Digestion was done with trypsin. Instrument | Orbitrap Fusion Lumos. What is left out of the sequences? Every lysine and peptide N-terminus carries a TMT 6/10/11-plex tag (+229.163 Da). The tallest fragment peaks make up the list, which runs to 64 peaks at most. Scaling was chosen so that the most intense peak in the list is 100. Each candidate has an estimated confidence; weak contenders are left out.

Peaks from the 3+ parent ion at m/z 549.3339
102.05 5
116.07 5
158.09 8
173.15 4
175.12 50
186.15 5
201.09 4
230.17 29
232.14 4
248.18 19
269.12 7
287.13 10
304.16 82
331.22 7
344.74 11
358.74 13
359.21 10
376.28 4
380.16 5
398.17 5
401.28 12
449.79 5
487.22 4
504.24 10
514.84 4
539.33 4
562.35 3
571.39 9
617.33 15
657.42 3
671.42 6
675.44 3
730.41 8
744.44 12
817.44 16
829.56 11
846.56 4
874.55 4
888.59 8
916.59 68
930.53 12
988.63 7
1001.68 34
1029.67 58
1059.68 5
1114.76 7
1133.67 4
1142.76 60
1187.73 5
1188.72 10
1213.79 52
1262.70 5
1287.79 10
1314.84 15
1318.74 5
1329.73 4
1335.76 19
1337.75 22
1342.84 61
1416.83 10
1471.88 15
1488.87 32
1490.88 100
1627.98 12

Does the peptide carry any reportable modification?
No, none to report.

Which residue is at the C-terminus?
Arginine, written R.

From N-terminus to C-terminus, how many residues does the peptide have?
10 amino acid residues.

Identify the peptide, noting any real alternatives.
1. EKLSILAEER, very strong, 99%

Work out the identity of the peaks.
102.05 is imm E; 158.09 is y1-NH3; 175.12 is y1; 201.09 is internal AE; 230.17 is whole tag; 287.13 is y2-NH3; 304.16 is y2; 331.22 is a1; 358.74 is b2++; 359.21 is b1; 449.79 is b4-H2O++; 487.22 is y4-NH3; 504.24 is y4; 617.33 is y5; 730.41 is y6; 817.44 is y7; 829.56 is b3; 888.59 is a4; 916.59 is b4; 930.53 is y8; 1001.68 is a5; 1029.67 is b5; 1114.76 is a6; 1142.76 is b6; 1213.79 is b7; 1287.79 is y9; 1314.84 is a8; 1342.84 is b8; 1471.88 is b9